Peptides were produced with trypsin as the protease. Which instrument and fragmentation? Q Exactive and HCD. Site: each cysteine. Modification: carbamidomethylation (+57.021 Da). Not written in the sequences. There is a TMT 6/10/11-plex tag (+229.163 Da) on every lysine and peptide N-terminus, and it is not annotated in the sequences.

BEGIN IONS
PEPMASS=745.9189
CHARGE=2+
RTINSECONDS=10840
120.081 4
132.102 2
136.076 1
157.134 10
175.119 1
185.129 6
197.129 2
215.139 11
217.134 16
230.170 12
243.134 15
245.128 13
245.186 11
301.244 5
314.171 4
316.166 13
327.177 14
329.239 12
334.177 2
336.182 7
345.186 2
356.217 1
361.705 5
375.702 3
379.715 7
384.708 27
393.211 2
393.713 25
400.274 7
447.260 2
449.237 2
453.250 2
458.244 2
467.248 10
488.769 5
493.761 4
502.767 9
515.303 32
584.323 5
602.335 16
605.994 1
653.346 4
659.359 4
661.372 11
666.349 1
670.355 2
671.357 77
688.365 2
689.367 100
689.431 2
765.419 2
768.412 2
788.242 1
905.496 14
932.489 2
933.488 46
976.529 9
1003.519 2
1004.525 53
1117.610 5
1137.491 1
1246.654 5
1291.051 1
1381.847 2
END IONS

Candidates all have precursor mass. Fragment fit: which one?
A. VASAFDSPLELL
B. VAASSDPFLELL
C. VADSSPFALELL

Candidate C, VADSSPFALELL. How many b and y ions match? 8 for A, 8 for B and 12 for C.

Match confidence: 99%
Matched peaks: 120.081 Imm-F, 132.102 y1, 157.134 int. AL-CO, 185.129 int. AL, 215.139 int. LE-CO, 217.134 int. PF-CO, 230.170 tag ion, 243.134 int. LE, 245.128 int. PF, 245.186 y2, 301.244 a1, 314.171 int. ALE, 316.166 int. PFA, 329.239 b1, 356.217 y3-H2O, 400.274 b2, 515.303 b3, 584.323 b4-H2O, 602.335 b4, 661.372 a5, 671.357 b5-H2O, 689.367 b5, 768.412 b6-H2O, 905.496 a7, 933.488 b7, 976.529 y9, 1004.525 b8, 1117.610 b9, 1246.654 b10